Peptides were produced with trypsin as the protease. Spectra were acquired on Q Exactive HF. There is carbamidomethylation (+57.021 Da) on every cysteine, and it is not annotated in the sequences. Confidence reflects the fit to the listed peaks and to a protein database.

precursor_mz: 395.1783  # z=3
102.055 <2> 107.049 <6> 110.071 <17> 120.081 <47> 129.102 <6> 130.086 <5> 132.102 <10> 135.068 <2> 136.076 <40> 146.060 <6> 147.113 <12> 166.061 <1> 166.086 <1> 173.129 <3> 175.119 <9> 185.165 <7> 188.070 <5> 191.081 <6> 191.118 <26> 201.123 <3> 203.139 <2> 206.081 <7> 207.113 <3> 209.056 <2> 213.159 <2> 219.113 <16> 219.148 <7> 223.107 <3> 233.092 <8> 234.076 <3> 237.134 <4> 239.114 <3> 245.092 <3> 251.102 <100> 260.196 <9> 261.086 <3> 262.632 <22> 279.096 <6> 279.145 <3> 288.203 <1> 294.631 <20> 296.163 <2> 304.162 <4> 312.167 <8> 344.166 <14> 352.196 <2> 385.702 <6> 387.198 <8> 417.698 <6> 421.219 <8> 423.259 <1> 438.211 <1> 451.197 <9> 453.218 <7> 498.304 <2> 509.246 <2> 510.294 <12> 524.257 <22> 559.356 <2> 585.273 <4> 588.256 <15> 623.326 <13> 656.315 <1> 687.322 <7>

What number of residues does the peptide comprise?
Length: 9 residues.

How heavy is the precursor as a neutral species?
1182.513 Da, obtained as 3 × (m/z − 1.00728).

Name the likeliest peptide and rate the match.
DYAFVHM[Oxidation]ER
Conf.: confident

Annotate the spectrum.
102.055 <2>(Imm-E) 107.049 <6>(?) 110.071 <17>(Imm-H) 120.081 <47>(Imm-F) 129.102 <6>(?) 130.086 <5>(?) 132.102 <10>(?) 135.068 <2>(?) 136.076 <40>(Imm-Y) 146.060 <6>(?) 147.113 <12>(?) 166.061 <1>(?) 166.086 <1>(?) 173.129 <3>(?) 175.119 <9>(y1) 185.165 <7>(?) 188.070 <5>(?) 191.081 <6>(?) 191.118 <26>(int AF-28) 201.123 <3>(?) 203.139 <2>(?) 206.081 <7>(?) 207.113 <3>(?) 209.056 <2>(?) 213.159 <2>(?) 219.113 <16>(int AF) 219.148 <7>(?) 223.107 <3>(?) 233.092 <8>(?) 234.076 <3>(?) 237.134 <4>(int VH) 239.114 <3>(?) 245.092 <3>(?) 251.102 <100>(a2) 260.196 <9>(?) 261.086 <3>(b2-18) 262.632 <22>(y4-64^2+) 279.096 <6>(b2) 279.145 <3>(?) 288.203 <1>(?) 294.631 <20>(y4^2+) 296.163 <2>(?) 304.162 <4>(y2) 312.167 <8>(y5-64^2+) 344.166 <14>(y5^2+) 352.196 <2>(?) 385.702 <6>(y6-64^2+) 387.198 <8>(y3-64) 417.698 <6>(y6^2+) 421.219 <8>(y7-64^2+) 423.259 <1>(?) 438.211 <1>(?) 451.197 <9>(y3) 453.218 <7>(y7^2+) 498.304 <2>(?) 509.246 <2>(?) 510.294 <12>(?) 524.257 <22>(y4-64) 559.356 <2>(?) 585.273 <4>(?) 588.256 <15>(y4) 623.326 <13>(y5-64) 656.315 <1>(?) 687.322 <7>(y5)

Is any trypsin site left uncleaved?
Count: 0.

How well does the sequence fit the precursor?
With a calculated m/z of 395.1782, the error comes to +0.2 ppm.

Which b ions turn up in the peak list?
b2.